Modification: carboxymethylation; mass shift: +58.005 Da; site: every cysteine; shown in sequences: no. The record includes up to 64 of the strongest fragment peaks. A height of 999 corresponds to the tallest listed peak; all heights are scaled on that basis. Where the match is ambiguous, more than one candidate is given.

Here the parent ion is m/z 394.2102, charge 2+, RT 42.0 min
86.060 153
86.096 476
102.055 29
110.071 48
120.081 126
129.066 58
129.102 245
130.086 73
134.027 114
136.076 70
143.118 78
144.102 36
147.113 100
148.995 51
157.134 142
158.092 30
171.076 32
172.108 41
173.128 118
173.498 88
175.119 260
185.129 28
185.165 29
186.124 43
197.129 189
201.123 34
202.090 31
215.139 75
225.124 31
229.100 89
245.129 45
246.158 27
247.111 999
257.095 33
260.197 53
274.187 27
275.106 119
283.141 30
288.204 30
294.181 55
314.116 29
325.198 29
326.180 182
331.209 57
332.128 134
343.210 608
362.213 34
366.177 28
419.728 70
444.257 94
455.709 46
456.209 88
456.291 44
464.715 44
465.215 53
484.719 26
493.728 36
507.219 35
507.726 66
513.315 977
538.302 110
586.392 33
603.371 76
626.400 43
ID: CLGIPAR (high, 99%)
Mods: only the fixed ones
Elemental formula: C33H58N10O10S
Calculated mass: 786.4058 Da
Bond coverage: 6 of 6
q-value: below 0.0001
Stretches of unproven order: none
Labelled peaks: imm L/I at 86.096 | a1 at 134.027 | y1-17 at 158.092 | y1 at 175.119 | y2 at 246.158 | a2 at 247.111 | b2-18 at 257.095 | b2 at 275.106 | b3-18 at 314.116 | y3-18 at 325.198 | y3-17 at 326.180 | b3 at 332.128 | y3 at 343.210 | y4 at 456.291 | y5 at 513.315 | y6 at 626.400

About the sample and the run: Species of origin: Sus scrofa. Experimental condition: material: vocal fold; treatment: decellularized. Protease for the digest: trypsin. Tandem mass spectra were obtained on Orbitrap Fusion.